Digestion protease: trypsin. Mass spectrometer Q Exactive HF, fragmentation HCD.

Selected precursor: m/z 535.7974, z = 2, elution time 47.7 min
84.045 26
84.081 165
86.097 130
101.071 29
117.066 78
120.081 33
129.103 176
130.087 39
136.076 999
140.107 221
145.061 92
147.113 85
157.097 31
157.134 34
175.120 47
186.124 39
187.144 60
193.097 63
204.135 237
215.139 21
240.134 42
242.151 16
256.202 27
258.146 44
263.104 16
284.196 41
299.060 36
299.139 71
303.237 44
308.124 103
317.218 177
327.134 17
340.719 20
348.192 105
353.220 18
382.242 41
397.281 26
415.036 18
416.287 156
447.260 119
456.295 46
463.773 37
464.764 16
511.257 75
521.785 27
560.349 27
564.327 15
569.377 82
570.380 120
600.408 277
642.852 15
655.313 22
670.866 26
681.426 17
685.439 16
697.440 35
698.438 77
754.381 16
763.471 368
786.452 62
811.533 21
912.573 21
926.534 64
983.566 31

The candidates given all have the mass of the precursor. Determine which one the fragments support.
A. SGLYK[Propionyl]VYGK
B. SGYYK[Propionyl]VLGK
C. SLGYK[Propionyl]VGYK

Option B: SGYYK[Propionyl]VLGK. The number of matched b and y ions is 7 for A, 14 for B and 3 for C.

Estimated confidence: probable, 90%
Assignments: {"immonium Y": 136.076, "y6+": 763.471, "y5+": 600.408, "y2+": 204.135, "y3+": 317.218, "y1-H2O+": 129.103, "immonium K-NH3": 84.081, "y4+": 416.287, "immonium L/I": 86.097, "int(YK[Propionyl]V)": 447.260, "int(YK[Propionyl])": 348.192, "b3+": 308.124, "b2+": 145.061, "y1+": 147.113, "a2+": 117.066, "int(YYK[Propionyl])": 511.257, "int(YY-CO)": 299.139, "y7+": 926.534, "int(K[Propionyl]V)": 284.196, "y6++": 382.242, "y2-H2O+": 186.124, "y1-NH3+": 130.087, "y7++": 463.773, "y8+": 983.566, "int(K[Propionyl]V-CO)": 256.202, "int(YK[Propionyl]VL)": 560.349, "int(K[Propionyl]VL)": 397.281, "b5+": 655.313, "int(YY)": 327.134, "b6+": 754.381}